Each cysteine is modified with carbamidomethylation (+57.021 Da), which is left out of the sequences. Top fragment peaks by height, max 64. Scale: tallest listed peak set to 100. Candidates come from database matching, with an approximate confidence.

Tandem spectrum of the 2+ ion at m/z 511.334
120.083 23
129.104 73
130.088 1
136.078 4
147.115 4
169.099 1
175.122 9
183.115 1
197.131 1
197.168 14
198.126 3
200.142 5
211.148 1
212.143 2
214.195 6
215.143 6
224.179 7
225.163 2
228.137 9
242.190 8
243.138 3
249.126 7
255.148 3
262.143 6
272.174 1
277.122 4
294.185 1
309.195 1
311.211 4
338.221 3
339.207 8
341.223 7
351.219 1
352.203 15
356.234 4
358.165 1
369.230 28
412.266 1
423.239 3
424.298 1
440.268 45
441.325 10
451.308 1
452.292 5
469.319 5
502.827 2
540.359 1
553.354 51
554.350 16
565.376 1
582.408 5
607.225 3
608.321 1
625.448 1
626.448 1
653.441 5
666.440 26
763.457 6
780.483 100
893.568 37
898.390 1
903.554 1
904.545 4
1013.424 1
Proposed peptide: KINLIAPPR
ID confidence: 99%
Not ruled out: -
PTMs: none
Chemical formula: C47H84N14O11
Calculated monoisotopic mass: 1020.6444 Da
Bonds covered: 8 of 8
Measured neutral mass: 1020.653 Da
Residues the ladder does not order: none
Annotated peaks:
internal AP	169.099
y1	175.122
internal IN-28	200.142
a2	214.195
b2-18	224.179
b2-17	225.163
internal IN	228.137
b2	242.190
y2-17	255.148
y2	272.174
b3-18	338.221
b3-17	339.207
internal INL	341.223
y3-18	351.219
y3-17	352.203
b3	356.234
y3	369.230
y4-17	423.239
y4	440.268
a4	441.325
b4-18	451.308
b4-17	452.292
b4	469.319
parent-17(2+)	502.827
y5	553.354
b5-17	565.376
b5	582.408
a6	625.448
b6	653.441
y6	666.440
y7-17	763.457
y7	780.483
y8	893.568

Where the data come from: In terms of species, the sample is from Homo sapiens. The spectra were recorded with HCD fragmentation.